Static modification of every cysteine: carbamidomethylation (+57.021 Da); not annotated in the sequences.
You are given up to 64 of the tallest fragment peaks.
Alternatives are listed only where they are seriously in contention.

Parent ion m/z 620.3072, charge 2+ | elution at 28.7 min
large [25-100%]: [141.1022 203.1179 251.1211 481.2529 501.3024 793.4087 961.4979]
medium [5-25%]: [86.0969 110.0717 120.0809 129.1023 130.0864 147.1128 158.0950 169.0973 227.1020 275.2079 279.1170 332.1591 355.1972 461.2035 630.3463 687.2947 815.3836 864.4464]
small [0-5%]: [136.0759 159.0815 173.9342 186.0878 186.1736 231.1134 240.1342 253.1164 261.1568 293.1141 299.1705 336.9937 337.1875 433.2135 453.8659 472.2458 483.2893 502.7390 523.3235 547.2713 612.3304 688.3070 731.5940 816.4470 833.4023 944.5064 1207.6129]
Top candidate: FMPAYEPEKK
Probability correct: 99%
Modified residues: none; Chemical formula: C58H86N12O16S; Theoretical neutral mass: 1238.6005 Da; Precursor error: -0.6 ppm; Share of listed intensity explained: 74%; Backbone bonds with an ion: 7 of 9; Protein: Fumarate reductase flavoprotein subunit (frdA, O06913); Location: 287-296; Protein's organism: Helicobacter pylori; Precursor neutral mass: 1238.600 Da
Peaks accounted for:
  147.1128 y1 +K
  275.2079 y2 +K
  501.3024 y4 +PE
  630.3463 y5 +E
  793.4087 y6 +Y
  864.4464 y7 +A
  961.4979 y8 +P
  481.2529 y8²⁺
  279.1170 b2 +FM
  129.1023 y1-H2O
  130.0864 y1-NH3
  483.2893 y4-H2O
  612.3304 y5-H2O
  472.2458 y8-H2O²⁺
  251.1211 a2
  141.1022 PA-CO internal
  169.0973 PA internal
  227.1020 EP internal
  293.1141 YE internal
  332.1591 PAY internal
  337.1875 PEK-H2O internal
  355.1972 PEK internal
  461.2035 PAYE internal
  687.2947 PAYEPE internal
  120.0809 immonium F
  136.0759 immonium Y

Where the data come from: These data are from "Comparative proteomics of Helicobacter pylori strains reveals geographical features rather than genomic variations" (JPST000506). The sample: organism: Helicobacter pylori. enzyme=trypsin.